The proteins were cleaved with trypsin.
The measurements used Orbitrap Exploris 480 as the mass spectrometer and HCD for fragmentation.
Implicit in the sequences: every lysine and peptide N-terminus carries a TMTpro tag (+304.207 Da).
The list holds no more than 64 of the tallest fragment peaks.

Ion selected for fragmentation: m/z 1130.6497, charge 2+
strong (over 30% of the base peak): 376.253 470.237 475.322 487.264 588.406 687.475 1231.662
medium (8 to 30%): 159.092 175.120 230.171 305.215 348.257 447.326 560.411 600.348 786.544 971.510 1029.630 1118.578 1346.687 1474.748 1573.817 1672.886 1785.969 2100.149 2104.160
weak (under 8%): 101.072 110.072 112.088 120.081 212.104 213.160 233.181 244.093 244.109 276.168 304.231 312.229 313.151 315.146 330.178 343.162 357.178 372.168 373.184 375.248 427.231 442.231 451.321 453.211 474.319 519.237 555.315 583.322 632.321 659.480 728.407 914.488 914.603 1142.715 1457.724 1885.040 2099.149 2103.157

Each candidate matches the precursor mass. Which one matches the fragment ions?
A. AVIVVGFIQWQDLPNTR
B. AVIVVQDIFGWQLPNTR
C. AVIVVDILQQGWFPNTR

Answer: B

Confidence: 0.99
Fragment assignments:
376.253  b1+
475.322  b2+
588.406  b3+
687.475  b4+
1231.662  y10+
487.264  y4+
470.237  y4-NH3+
348.257  a1+
305.215  intact tag
786.544  b5+
1029.630  b7+
175.120  y1+
447.326  a2+
1573.817  y13+
600.348  y5+
1672.886  y14+
1118.578  y9+
971.510  y8+
1346.687  y11+
1474.748  y12+
1785.969  y15+
560.411  a3+
159.092  immonium W
343.162  internal VQD
728.407  y6+
212.104  internal PN
373.184  y3-NH3+
583.322  y5-NH3+
914.488  y7+
120.081  immonium F
313.151  internal PNT
244.093  internal QD
1885.040  y16+
659.480  a4+
914.603  b6+
372.168  internal GWQ
1142.715  b8+
276.168  y2+
442.231  internal VVQD
1457.724  y12-NH3+
213.160  internal VI
315.146  internal WQ
519.237  internal FGWQ
101.072  immonium Q
244.109  internal GW
112.088  immonium R-NH3
312.229  internal VIV
357.178  internal QDI